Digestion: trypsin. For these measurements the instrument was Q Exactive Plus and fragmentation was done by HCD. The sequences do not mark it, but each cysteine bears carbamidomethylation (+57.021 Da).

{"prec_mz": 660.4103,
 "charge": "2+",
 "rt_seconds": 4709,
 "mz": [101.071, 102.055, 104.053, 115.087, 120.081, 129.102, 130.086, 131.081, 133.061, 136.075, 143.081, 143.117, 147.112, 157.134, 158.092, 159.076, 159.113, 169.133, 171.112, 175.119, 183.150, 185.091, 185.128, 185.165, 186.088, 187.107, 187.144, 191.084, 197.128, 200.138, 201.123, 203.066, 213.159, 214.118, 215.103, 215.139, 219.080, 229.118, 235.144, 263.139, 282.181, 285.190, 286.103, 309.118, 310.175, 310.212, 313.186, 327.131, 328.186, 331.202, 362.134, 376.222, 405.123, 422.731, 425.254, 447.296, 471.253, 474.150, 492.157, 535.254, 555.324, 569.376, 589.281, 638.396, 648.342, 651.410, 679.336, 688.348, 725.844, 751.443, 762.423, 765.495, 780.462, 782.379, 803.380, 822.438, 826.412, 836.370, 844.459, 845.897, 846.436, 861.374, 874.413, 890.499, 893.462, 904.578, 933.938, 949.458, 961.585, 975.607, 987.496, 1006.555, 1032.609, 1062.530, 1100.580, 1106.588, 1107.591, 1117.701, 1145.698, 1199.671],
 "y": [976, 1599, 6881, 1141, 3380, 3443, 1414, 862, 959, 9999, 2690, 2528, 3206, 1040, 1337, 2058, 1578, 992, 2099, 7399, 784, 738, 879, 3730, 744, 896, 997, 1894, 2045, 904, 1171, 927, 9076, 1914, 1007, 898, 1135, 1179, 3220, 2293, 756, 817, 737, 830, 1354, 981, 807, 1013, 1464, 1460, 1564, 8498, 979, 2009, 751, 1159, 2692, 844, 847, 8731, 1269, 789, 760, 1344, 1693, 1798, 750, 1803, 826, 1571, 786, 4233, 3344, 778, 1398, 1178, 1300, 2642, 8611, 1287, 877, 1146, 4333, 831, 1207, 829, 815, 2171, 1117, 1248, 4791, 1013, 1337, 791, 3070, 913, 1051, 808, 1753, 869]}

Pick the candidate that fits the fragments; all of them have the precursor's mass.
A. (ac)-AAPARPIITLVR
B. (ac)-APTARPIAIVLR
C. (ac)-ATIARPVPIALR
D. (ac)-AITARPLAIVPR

Candidate C: (ac)-ATIARPVPIALR.

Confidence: secure
Annotated peaks:
158.092 → y1-NH3+
175.119 → y1+
187.107 → a2+
215.103 → b2+
310.175 → b3-H2O+
328.186 → b3+
376.222 → b7++
555.324 → b5+
569.376 → y5+
651.410 → precursor-H2O++
751.443 → b7+
765.495 → y7+
904.578 → y8-NH3+
961.585 → b9+
975.607 → y9-NH3+
1032.609 → b10+
1117.701 → a11+
1145.698 → b11+
Probable second peptide in the scan: ASMSSDSDVILADVNHYR [z=3] - b2+ 159.076, y4+ 589.281, y5+ 688.348, y6+ 803.380, y7+ 874.413, y8+ 987.496, y9+ 1100.580